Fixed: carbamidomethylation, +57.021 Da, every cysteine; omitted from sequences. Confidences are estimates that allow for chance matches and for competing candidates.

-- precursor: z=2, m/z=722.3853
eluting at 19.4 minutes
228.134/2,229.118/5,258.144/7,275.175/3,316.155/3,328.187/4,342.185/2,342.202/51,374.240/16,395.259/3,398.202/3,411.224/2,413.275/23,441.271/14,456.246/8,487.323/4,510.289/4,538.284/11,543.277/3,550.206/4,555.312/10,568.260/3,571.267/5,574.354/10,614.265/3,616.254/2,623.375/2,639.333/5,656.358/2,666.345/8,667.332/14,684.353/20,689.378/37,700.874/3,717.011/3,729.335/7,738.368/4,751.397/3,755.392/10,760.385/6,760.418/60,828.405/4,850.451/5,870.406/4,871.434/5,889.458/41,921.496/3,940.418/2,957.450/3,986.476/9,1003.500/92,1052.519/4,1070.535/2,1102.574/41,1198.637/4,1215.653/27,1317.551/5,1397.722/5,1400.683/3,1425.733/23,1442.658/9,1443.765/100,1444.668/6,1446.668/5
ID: LDIVNEADSLVQK
Match confidence: confident, 99%
Formula: C62H106N16O23
Monoisotopic mass: 1442.7617 Da
Intensity explained: 82%
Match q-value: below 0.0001
From protein: Uncharacterized protein (Amuc_0164, B2ULW4)
Position in protein: 8-20
Observed mass: 1442.756 Da
Order taken from the database: L1-D2, Q12-K13
Peak annotations: 228.134 = int. VQ; 229.118 = b2; 258.144 = y2-NH3; 275.175 = y2; 328.187 = int. DIV; 342.202 = b3; 374.240 = y3; 413.275 = a4; 441.271 = b4; 456.246 = int. IVNE; 487.323 = y4; 538.284 = b5-NH3; 543.277 = y10-NH3²⁺; 555.312 = b5; 574.354 = y5; 656.358 = a6; 666.345 = b6-H2O; 667.332 = b6-NH3; 684.353 = b6; 689.378 = y6; 738.368 = b7-NH3; 755.392 = b7; 760.418 = y7; 889.458 = y8; 940.418 = b9-NH3; 957.450 = b9; 986.476 = y9-NH3; 1003.500 = y9; 1052.519 = b10-H2O; 1070.535 = b10; 1102.574 = y10; 1198.637 = y11-NH3; 1215.653 = y11; 1443.765 = p

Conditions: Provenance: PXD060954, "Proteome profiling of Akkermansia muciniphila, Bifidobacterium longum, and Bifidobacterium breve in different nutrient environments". The analysed material came from Akkermansia muciniphila ATCC BAA-835. The sample: strain: ATCC BAA-835; treatment: monoculture; medium: BHI base medium; material: cell pellet; time: 24 h. The digesting enzyme was trypsin. Instrument for these spectra: timsTOF Pro.